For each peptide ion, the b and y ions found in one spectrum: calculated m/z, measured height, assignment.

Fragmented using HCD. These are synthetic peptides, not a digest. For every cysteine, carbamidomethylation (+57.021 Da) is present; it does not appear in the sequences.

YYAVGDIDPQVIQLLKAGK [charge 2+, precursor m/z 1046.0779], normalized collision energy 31
(147.113 2) [y1]
(204.134 8) [y2]
(275.171 19) [y3]
(327.134 65) [b2]
(398.171 100) [b3]
(403.266 21) [y4]
(497.239 13) [b4]
(516.350 12) [y5]
(554.261 2) [b5]
(597.882 17) [y11++]
(629.434 12) [y6]
(655.396 4) [y12++]
(669.288 14) [b6]
(711.938 3) [y13++]
(757.493 14) [y7]
(769.451 2) [y14++]
(782.372 5) [b7]
(797.962 10) [y15++]
(847.496 13) [y16++]
(870.577 17) [y8]
(883.015 13) [y17++]
(897.399 12) [b8]
(964.546 3) [y18++]
(969.646 7) [y9]
(1097.704 2) [y10]
(1122.510 1) [b10]
(1194.757 81) [y11]
(1221.579 3) [b11]
(1309.784 28) [y12]
(1422.868 9) [y13]
(1537.895 5) [y14]
(1594.916 20) [y15]
(1693.985 4) [y16]
(1765.022 2) [y17]

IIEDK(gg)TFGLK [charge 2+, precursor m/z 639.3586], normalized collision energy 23
(147.113 10) [y1]
(227.175 49) [b2]
(260.197 2) [y2]
(317.218 9) [y3]
(356.218 10) [b3]
(464.287 6) [y4]
(471.245 5) [b4]
(526.275 33) [y8++]
(565.334 9) [y5]
(582.817 42) [y9++]
(713.383 4) [b5]
(807.472 9) [y6]
(814.430 3) [b6]
(922.499 24) [y7]
(961.499 4) [b7]
(1018.520 2) [b8]
(1051.542 100) [y8]
(1131.604 9) [b9]
(1164.626 7) [y9]

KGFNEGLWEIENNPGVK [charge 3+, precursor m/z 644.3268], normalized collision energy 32
(147.113 14) [y1]
(246.181 4) [y2]
(288.642 2) [b5++]
(303.203 7) [y3]
(333.192 3) [b3]
(379.196 1) [y7++]
(400.255 69) [y4]
(435.738 7) [y8++]
(447.235 3) [b4]
(466.735 9) [b8++]
(514.298 14) [y5]
(531.256 6) [b9++]
(576.278 11) [b5]
(587.798 1) [b10++]
(628.341 56) [y6]
(633.299 17) [b6]
(746.383 100) [b7]
(757.384 93) [y7]
(870.468 63) [y8]
(892.934 2) [b16++]
(932.462 44) [b8]
(999.511 26) [y9]
(1061.505 50) [b9]
(1174.589 5) [b10]
(1185.590 3) [y10]

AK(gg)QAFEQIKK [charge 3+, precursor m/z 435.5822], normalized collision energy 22
(147.113 34) [y1]
(221.624 9) [b3++]
(257.143 7) [b4++]
(258.679 18) [y4++]
(275.208 22) [y2]
(314.182 38) [b2]
(323.200 15) [y5++]
(388.292 23) [y3]
(395.198 10) [b6++]
(396.734 35) [y6++]
(432.253 46) [y7++]
(442.241 32) [b3]
(496.282 100) [y8++]
(513.278 68) [b4]
(515.769 14) [b8++]
(516.350 48) [y4]
(617.351 34) [y9++]
(645.393 80) [y5]
(660.346 27) [b5]
(789.389 17) [b6]
(792.461 48) [y6]
(863.499 9) [y7]
(917.448 8) [b7]
(1030.532 14) [b8]